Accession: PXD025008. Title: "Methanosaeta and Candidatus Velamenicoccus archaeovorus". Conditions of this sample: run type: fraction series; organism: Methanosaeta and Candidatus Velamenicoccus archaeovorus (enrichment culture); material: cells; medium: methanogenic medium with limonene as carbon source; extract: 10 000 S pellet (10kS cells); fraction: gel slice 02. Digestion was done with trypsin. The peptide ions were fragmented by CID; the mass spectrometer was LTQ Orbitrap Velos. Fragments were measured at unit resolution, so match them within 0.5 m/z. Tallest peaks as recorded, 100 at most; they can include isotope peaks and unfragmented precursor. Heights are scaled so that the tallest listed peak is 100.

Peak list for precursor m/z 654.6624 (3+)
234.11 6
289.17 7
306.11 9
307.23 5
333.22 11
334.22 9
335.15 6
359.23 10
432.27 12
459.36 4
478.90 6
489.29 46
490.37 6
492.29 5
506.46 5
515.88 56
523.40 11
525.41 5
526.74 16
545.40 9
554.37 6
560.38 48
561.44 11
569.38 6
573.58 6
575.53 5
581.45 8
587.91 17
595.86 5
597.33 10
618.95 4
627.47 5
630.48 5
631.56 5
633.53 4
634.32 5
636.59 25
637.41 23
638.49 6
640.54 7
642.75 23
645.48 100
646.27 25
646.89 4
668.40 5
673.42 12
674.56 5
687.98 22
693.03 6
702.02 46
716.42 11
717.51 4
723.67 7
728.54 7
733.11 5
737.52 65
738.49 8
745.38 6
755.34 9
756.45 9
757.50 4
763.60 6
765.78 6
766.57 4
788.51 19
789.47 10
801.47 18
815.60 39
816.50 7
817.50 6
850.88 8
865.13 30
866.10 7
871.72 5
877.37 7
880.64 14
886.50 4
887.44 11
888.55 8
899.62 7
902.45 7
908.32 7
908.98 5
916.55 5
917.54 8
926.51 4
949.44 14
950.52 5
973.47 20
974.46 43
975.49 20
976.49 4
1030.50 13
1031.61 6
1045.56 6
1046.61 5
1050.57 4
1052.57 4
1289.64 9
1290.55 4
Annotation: 234.11 = y2 +SK; 333.22 = y3 +V; 432.27 = y4 +V; 489.29 = y5 +G; 560.38 = y6 +A; 673.42 = y7 +I; 788.51 = y8 +D; 917.54 = y9 +E; 581.45 = y11++ +DE; 880.64 = y16++; 801.47 = b7; 916.55 = b8 +D; 1045.56 = b9 +E; 523.40 = b9++; 587.91 = b10++ +E; 1289.64 = b11 +D; 645.48 = b11++; 702.02 = b12++ +I; 737.52 = b13++ +A; 815.60 = b15++ +GV; 865.13 = b16++ +V; 490.37 = y5 M+1; 561.44 = y6 M+1; 674.56 = y7 M+1; 789.47 = y8 M+1; 1290.55 = b11 M+1
Candidate sequences:
  AMLKEEVDEEDIAGVVSK (confidence 0.99)
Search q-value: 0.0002
Observed mass: 1960.965 Da